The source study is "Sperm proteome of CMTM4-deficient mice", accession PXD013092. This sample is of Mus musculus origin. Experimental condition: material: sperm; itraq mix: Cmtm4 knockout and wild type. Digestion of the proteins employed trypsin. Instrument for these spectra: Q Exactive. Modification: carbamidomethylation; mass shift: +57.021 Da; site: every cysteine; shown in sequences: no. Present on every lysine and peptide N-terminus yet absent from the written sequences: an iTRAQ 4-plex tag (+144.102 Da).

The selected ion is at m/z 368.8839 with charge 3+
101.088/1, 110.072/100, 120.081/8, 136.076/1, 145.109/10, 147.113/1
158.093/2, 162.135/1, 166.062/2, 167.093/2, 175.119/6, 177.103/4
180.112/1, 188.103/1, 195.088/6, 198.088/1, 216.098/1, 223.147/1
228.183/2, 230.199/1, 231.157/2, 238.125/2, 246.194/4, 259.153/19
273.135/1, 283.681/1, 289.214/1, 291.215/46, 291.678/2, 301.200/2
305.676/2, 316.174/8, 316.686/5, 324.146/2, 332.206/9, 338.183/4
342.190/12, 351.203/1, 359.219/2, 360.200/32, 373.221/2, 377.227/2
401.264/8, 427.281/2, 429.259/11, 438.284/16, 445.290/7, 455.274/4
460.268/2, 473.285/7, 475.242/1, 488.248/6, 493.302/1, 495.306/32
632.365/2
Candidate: NTIHGFK - secure, 99%
PTMs: only the fixed ones
Chemical formula: C45[13C]6H81N13[15N]2O12
Theoretical neutral mass: 1103.6331 Da
Precursor mass error: -2.9 ppm
Share of listed intensity explained: 78%
Bonds covered: 6 of 6
Protein: Heat shock 70 kDa protein 4L (Hspa4l, P48722)
Observed mass: 1103.630 Da
What each peak is:
| m/z | ion |
|---|---|
| 291.215 | y1 |
| 438.284 | y2 |
| 495.306 | y3 |
| 632.365 | y4 |
| 316.686 | y4(2+) |
| 259.153 | b1 |
| 360.200 | b2 |
| 473.285 | b3 |
| 305.676 | b4(2+) |
| 342.190 | b2-H2O |
| 455.274 | b3-H2O |
| 231.157 | a1 |
| 332.206 | a2 |
| 445.290 | a3 |
| 167.093 | HG-CO internal |
| 195.088 | HG internal |
| 110.072 | H immonium |
| 120.081 | F immonium |
| 145.109 | tag ion |